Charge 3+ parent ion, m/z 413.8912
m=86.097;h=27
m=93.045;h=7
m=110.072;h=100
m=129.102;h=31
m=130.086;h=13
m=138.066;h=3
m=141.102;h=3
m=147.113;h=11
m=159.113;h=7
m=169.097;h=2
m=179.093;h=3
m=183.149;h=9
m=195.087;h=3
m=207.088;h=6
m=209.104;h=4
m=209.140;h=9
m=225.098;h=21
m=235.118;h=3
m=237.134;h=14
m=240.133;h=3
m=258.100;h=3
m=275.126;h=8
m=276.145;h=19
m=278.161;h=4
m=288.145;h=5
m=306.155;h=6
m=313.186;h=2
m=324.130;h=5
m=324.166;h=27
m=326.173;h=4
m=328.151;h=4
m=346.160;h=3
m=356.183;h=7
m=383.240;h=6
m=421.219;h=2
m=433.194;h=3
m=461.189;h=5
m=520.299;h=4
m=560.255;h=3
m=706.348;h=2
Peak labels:
- y1, 147.113
- y3, 383.240
- y4, 520.299
- b2, 225.098
- b3, 324.166
- b4, 421.219
- y1-H2O, 129.102
- y1-NH3, 130.086
- b2-H2O, 207.088
- b3-H2O, 306.155
- int(AH), 209.104
- int(HV-CO), 209.140
- int(HV), 237.134
- int(HH), 275.126
- int(DAH), 324.130
- int(PID), 326.173
- int(AHH), 346.160
- int(DAHH), 461.189
- imm. L/I, 86.097
- imm. H, 110.072
Proposed peptide: HSVPIDAHHVK (0.99)
Elemental formula: C55H86N18O15
Calculated monoisotopic mass: 1238.6520 Da
Mass error: -0.2 ppm
Matched intensity: 76%
Backbone bonds with an ion: 6 of 10
Order not shown by the fragments: H1-S2, I5-A7, H9-V10

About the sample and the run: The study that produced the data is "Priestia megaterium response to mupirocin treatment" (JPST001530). The biological source of the sample is Priestia megaterium NBRC 15308 = ATCC 14581. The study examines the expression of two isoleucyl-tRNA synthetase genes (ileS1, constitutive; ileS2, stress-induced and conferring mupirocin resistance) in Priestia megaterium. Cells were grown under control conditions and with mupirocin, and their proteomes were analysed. Conditions of this sample: strain: NBRC 15308 (ATCC 14581). Protease: trypsin. The instrument was Q Exactive.